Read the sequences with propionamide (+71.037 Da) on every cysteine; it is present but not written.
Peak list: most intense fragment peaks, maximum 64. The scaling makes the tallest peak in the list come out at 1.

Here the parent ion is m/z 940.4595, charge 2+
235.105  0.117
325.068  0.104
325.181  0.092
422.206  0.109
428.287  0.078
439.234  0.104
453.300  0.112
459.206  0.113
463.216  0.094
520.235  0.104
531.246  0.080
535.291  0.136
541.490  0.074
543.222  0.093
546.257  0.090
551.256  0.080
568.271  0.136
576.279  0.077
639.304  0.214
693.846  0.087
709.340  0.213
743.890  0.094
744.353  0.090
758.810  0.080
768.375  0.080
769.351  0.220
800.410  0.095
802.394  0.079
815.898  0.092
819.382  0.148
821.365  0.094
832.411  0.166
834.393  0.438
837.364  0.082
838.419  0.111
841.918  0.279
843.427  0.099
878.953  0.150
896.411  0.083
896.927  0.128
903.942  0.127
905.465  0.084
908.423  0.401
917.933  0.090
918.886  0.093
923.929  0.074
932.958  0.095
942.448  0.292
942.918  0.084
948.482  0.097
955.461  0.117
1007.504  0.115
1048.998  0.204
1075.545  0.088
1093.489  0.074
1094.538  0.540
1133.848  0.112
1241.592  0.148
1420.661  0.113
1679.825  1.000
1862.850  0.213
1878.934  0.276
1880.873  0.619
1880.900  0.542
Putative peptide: EAPLNNFSVAQCQLM[+15.9949]K (confidence 90%)
Mods: oxidation on M15; Elemental formula: C80H130N22O26S2; Calculated monoisotopic mass: 1878.8968 Da; Error: +4.1 ppm; Matched intensity: 31%; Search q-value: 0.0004
Matched peaks: 535.29 y4, 709.34 y5, 908.42 y7, 1007.50 y8, 1094.54 y9, 1241.59 y10, 1679.83 y14, 639.30 b6, 768.38 b7-H2O, 769.35 b7-NH3, 955.46 b9-NH3, 439.23 int PLNN

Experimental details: Sample source (organism): Homo sapiens. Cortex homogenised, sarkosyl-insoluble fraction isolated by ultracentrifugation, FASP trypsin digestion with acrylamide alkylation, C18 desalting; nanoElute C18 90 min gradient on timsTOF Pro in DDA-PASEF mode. The sample was digested using trypsin. Acquisition instrument: timsTOF Pro.